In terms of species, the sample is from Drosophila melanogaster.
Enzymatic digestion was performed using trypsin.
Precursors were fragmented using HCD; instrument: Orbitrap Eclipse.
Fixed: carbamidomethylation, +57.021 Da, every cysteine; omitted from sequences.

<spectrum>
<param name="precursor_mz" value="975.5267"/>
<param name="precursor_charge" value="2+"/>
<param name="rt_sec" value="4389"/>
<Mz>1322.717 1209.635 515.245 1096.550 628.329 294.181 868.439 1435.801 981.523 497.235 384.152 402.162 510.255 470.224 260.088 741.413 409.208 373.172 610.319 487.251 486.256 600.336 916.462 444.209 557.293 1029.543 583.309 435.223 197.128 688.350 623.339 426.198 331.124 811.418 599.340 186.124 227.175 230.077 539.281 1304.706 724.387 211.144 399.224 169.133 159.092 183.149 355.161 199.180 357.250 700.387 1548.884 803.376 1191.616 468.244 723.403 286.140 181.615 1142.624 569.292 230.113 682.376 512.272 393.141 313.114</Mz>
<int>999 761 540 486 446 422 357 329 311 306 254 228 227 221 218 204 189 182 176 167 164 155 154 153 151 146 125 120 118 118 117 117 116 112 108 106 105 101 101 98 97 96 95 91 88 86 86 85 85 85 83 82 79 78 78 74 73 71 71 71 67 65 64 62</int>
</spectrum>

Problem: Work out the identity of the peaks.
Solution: 294.181 y2 +FK; 409.208 y3 +N(deam); 510.255 y4 +T; 623.339 y5 +L; 724.387 y6 +T; 811.418 y7 +S; 868.439 y8 +G; 981.523 y9 +L; 1096.550 y10 +D; 1209.635 y11 +I; 1322.717 y12 +I; 1435.801 y13 +I; 1548.884 y14 +L; 230.113 b3 +AAS; 402.162 b5 +GD; 515.245 b6 +L; 628.329 b7 +I; 741.413 b8 +I; 1191.616 y11-H2O; 1304.706 y12-H2O; 384.152 b5-H2O; 497.235 b6-H2O; 610.319 b7-H2O; 723.403 b8-H2O; 487.251 a6; 600.336 a7; 199.180 internal-LI-CO; 227.175 internal-LI; 260.088 internal-SGD; 286.140 internal-GDL; 331.124 internal-ASGD; 373.172 internal-SGDL; 399.224 internal-GDLI

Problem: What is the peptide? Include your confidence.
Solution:
* AASGDLIIIDLGSTLTN(deam)FK | very high

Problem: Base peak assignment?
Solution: It is y12 at m/z 1322.717: the last 12 residues (IIDLGSTLTNFK), charge 1+.

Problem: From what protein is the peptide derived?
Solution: Vitellogenin-3 (Yp3, P06607), residues 190 to 208; the same sequence is also encoded elsewhere (other genes: 1).

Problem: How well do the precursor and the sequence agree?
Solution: Computed m/z 975.5251, giving +1.6 ppm error.

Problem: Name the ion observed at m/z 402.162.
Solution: mz=402.162; ion=b5; description=the first 5 residues (AASGD), charge 1+